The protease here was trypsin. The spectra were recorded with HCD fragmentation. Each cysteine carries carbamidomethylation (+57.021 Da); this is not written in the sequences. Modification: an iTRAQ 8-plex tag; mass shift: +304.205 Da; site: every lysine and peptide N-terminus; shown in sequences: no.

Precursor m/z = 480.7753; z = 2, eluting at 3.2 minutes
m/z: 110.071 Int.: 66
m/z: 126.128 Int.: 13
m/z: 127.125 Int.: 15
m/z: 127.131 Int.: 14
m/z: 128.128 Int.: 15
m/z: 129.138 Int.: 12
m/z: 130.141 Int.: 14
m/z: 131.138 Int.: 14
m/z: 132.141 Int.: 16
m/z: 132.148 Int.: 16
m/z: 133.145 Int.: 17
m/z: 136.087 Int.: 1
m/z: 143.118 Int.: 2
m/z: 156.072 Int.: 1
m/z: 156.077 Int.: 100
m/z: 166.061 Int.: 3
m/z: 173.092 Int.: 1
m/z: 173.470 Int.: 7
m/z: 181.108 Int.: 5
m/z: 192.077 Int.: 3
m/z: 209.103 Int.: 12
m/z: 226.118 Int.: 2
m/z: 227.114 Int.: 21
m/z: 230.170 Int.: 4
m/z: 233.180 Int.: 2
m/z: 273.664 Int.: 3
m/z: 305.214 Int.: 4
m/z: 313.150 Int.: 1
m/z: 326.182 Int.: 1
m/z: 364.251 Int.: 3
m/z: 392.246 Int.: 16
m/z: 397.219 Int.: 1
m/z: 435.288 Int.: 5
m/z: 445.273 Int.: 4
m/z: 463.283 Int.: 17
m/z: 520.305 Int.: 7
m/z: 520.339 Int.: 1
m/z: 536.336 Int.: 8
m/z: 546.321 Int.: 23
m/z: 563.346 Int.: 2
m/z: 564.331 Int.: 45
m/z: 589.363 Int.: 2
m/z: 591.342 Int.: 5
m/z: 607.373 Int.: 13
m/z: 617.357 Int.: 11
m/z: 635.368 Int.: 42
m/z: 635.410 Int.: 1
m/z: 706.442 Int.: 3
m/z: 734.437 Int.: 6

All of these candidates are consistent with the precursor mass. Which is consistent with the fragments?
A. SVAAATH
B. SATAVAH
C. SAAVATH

Answer: B

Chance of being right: 99%
Annotation: 110.071 immonium H; 156.077 y1; 173.092 int(AT); 209.103 y2-18; 227.114 y2; 305.214 tag ion; 326.182 y3; 364.251 a1; 392.246 b1; 397.219 y4; 435.288 a2; 445.273 b2-18; 463.283 b2; 536.336 a3; 546.321 b3-18; 564.331 b3; 607.373 a4; 617.357 b4-18; 635.368 b4; 706.442 a5; 734.437 b5